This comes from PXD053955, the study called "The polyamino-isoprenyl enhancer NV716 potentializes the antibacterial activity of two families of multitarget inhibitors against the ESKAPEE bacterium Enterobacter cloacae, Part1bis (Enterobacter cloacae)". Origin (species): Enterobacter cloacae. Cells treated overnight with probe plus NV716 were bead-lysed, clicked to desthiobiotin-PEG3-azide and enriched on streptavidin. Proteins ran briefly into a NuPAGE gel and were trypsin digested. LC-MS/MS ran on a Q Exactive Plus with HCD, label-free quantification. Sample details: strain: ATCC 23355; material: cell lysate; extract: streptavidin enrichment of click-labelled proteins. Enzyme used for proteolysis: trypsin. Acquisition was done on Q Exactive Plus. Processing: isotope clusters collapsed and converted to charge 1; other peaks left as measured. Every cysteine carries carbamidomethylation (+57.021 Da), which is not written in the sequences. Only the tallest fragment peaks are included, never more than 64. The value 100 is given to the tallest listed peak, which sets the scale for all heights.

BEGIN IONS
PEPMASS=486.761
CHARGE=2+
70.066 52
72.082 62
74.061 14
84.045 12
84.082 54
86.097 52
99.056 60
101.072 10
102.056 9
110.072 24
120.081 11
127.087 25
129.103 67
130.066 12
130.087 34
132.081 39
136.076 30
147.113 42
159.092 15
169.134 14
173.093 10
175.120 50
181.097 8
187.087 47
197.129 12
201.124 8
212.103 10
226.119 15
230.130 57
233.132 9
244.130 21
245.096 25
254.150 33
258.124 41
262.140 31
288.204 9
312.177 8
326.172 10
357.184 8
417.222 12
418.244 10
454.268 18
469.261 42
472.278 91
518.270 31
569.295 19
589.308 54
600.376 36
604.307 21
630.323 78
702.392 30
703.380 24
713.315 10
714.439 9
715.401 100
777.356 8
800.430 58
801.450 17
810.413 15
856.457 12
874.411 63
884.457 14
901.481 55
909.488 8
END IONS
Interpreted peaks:
147.11,y1+
262.14,y2+
472.28,y4+
600.38,y5+
715.40,y6+
901.48,y7+
258.12,b2+
129.10,y1-H2O+
130.09,y1-NH3+
244.13,y2-H2O+
454.27,y4-H2O+
884.46,y7-NH3+
230.13,a2+
326.17,int PID
70.07,immonium P
84.08,immonium K-NH3
86.10,immonium L/I
159.09,immonium W
Interpretation: AWDKPIDK
Probability correct: 99%
Modifications: none
Molecular formula: C45H69N11O13
Matched intensity: 42%
Observed mass: 971.507 Da
Order not shown by the fragments: P5-I6